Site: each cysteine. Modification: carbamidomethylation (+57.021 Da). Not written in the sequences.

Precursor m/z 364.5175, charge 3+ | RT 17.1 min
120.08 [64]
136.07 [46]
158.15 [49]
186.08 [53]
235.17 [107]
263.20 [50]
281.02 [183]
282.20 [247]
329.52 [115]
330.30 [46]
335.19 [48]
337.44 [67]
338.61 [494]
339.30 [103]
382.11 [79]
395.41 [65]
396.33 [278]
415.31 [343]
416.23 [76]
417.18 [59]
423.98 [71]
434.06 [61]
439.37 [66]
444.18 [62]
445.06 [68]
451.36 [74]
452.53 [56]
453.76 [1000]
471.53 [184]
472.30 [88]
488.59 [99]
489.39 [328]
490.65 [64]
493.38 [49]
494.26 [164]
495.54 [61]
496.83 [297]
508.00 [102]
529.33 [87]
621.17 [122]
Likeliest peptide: NADDDR[+10.0083]IPR[+10.0083]
Confidence: 99%
Alternatives: none close
Elemental formula: C30[13C]12H70N8[15N]8O17
Monoisotopic mass: 1090.5270 Da
Mass error: +3.3 ppm
Share of listed intensity explained: 48%
From protein: Eukaryotic translation initiation factor 3 subunit A (EIF3A, Q14152)
Species: Homo sapiens
Neutral mass: 1090.531 Da
Residues the ladder does not order: P8-R9
Matched peaks: 282.20 = y(2), 395.41 = y(3), 281.02 = y(4)(2+), 338.61 = y(5)(2+), 396.33 = y(6)(2+), 453.76 = y(7)(2+), 489.39 = y(8)(2+), 186.08 = b(2), 158.15 = a(2)

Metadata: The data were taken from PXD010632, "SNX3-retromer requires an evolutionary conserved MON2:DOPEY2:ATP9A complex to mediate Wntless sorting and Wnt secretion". The origin of the sample is Homo sapiens. SILAC-labelled (light/medium/heavy) RPE-1 cells lysed in NP40 buffer; GFP nanotrap immunoisolation; pooled beads eluted in LDS buffer; SDS-PAGE separation; LC-MS/MS on LTQ Orbitrap Velos. Sample details: strain: RPE-1; material: cell lysate; extract: GFP nanotrap immunoprecipitation; silac channels: GFP (light), GFP-SNX3 (medium), GFP-SNX12 (heavy). Protein digestion was performed with trypsin. The peptide ions were fragmented by CID; the mass spectrometer was LTQ Orbitrap Velos. Fragment m/z values are accurate only to about 0.5.